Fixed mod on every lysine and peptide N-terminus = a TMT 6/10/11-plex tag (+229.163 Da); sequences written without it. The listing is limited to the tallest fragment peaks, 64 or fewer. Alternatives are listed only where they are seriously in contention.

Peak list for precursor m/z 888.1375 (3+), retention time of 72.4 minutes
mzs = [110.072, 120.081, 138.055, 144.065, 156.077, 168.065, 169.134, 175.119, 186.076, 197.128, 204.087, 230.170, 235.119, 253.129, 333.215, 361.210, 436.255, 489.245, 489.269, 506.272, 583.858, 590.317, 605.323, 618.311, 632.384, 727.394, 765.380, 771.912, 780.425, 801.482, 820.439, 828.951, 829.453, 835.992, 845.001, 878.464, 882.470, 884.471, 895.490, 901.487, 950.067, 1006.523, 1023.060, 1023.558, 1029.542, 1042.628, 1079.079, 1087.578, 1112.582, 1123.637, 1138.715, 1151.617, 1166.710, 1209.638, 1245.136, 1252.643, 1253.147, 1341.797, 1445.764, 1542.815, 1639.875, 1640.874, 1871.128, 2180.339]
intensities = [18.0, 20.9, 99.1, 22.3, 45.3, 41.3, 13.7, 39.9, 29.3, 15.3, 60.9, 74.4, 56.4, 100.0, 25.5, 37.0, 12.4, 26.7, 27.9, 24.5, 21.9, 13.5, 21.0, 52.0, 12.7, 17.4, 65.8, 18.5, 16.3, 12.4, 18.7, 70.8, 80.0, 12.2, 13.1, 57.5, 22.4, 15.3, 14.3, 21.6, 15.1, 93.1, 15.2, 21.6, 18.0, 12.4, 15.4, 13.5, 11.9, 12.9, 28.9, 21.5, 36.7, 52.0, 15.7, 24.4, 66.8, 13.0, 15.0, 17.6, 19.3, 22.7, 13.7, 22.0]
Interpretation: MQEFLQPPPRPPNPQAVPFSR
Posterior probability: 99%
Modified residues: only the fixed ones
Formula: C119[13C]4H189N32[15N]O31S
Calculated monoisotopic mass: 2661.4053 Da
Error: -5.5 ppm
Share of listed intensity explained: 56%
Bond coverage: 13 of 20
Protein match: Leiomodin-3 (LMOD3, A0A3Q2I5W3)
Position in protein: 451-471
Precursor neutral mass: 2661.391 Da
Residues the ladder does not order: P8-R10, P12-N13, P14-A16, P18-S20
Explained peaks: [(1006.52, "b6"), (829.45, "y15 2+ iso1"), (230.17, "intact tag"), (828.95, "y15 2+"), (765.38, "b4"), (878.46, "b5"), (618.31, "b3"), (1209.64, "y11"), (175.12, "y1"), (361.21, "b1"), (489.27, "b2"), (489.25, "y4-NH3"), (333.22, "a1"), (506.27, "y4"), (1640.87, "y15-NH3 iso1"), (882.47, "precursor-NH3 3+"), (1023.56, "y18 2+ iso1"), (901.49, "y8"), (1151.62, "y20 2+"), (120.08, "imm(F)"), (1639.88, "y15-NH3"), (820.44, "y15-NH3 2+"), (771.91, "y14-NH3 2+"), (1029.54, "b16 2+"), (1542.82, "y14-NH3"), (727.39, "b10 2+"), (780.43, "y14 2+"), (1079.08, "b17 2+"), (197.13, "internal VP"), (1023.06, "y18 2+"), (1445.76, "y13-NH3"), (169.13, "internal VP-CO"), (1087.58, "y19 2+"), (590.32, "a3"), (436.26, "internal LQPP"), (1112.58, "y10")]

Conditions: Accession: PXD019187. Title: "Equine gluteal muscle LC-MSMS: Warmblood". The sample was taken from Equus caballus. The study asks which molecular changes drive myofibrillar myopathy (MFM) in Warmblood horses. Gluteus medius biopsies from 5 MFM and 4 control Warmblood horses were profiled by TMT10 quantitative proteomics alongside a separate mRNA-seq dataset. Digestion of the proteins employed trypsin. Data were collected on Q Exactive HF.